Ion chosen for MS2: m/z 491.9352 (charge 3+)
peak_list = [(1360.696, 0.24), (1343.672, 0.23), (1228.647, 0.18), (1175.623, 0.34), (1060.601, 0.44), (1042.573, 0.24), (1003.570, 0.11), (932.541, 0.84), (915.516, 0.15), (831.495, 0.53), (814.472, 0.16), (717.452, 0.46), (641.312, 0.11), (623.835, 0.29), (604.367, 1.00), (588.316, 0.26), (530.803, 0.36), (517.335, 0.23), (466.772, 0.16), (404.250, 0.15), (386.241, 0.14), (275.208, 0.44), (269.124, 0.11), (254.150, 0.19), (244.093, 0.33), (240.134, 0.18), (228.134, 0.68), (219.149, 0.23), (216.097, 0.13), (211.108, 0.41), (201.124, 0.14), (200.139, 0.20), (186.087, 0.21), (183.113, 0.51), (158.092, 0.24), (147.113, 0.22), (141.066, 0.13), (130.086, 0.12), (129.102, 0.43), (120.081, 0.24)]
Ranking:
* LNADGATNLSLEKK: secure
Mods: none; Elemental formula: C62H108N18O23; Calculated monoisotopic mass: 1472.7835 Da; Intensity explained: 88%; Bonds covered: 13 of 13; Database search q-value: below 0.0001
Identified fragments: 129.102 [y1-H2O] | 130.086 [y1-NH3] | 147.113 [y1] | 158.092 [internal NA-CO] | 183.113 [internal LS-H2O] | 186.087 [internal NA] | 200.139 [a2] | 201.124 [internal LS] | 211.108 [b2-NH3] | 216.097 [internal TN] | 228.134 [b2] | 244.093 [internal ADG] | 275.208 [y2] | 386.241 [y3-H2O] | 404.250 [y3] | 466.772 [y8++] | 517.335 [y4] | 530.803 [y10++] | 588.316 [y11++] | 604.367 [y5] | 623.835 [y12++] | 717.452 [y6] | 814.472 [y7-NH3] | 831.495 [y7] | 915.516 [y8-NH3] | 932.541 [y8] | 1003.570 [y9] | 1060.601 [y10] | 1175.623 [y11] | 1228.647 [y12-H2O] | 1343.672 [y13-NH3] | 1360.696 [y13]

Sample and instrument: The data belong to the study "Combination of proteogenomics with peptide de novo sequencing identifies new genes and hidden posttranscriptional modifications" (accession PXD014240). Sample from Sordaria macrospora. Sample details: strain: R19027 (wild type); genotype: wild type; genome: PRJNA391581; material: mycelium; time: 7 days; medium: BMM liquid medium; method: trypsin digestion, pH 8. Protein cleavage by trypsin.